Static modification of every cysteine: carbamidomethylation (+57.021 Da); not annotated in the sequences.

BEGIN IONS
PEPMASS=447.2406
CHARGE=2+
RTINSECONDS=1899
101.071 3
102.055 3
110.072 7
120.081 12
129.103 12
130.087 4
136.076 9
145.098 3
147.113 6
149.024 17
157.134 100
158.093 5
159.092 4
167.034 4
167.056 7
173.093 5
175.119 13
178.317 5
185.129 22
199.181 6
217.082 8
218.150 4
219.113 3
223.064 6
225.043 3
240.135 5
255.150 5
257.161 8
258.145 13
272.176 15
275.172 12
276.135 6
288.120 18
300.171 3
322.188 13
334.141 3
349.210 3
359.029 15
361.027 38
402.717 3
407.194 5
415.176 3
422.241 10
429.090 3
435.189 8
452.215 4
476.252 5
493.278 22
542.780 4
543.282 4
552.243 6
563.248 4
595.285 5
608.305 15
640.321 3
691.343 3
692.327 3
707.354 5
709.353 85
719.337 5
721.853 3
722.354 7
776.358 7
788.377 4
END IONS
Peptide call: AITDAFQK - 99%
PTMs: none
Bonds covered: 6 of 7
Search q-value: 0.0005
Source protein: Collagen alpha-1(XV) chain (COL15A1, P39059)
Protein's organism: Homo sapiens
Precursor neutral mass: 892.467 Da
Cleavage: one end was not made by the enzyme
Stretches of unproven order: A1-I2
Interpreted peaks: 101.071 = imm. Q, 120.081 = imm. F, 129.103 = y1-H2O, 130.087 = y1-NH3, 147.113 = y1, 157.134 = a2, 185.129 = b2, 217.082 = internal TD, 219.113 = internal AF, 257.161 = y2-H2O, 258.145 = y2-NH3, 275.172 = y2, 276.135 = internal FQ, 288.120 = internal TDA, 334.141 = internal DAF, 402.717 = y7-H2O++, 422.241 = y3, 435.189 = internal TDAF, 476.252 = y4-NH3, 493.278 = y4, 608.305 = y5, 691.343 = y6-H2O, 692.327 = y6-NH3, 709.353 = y6

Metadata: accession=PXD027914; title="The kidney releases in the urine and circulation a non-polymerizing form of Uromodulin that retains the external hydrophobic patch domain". Biological source: Homo sapiens. The sample: method: Orbitrap Fusion Lumos, trypsin digest, EThcD. enzyme=trypsin. MS2 fragmentation method: HCD.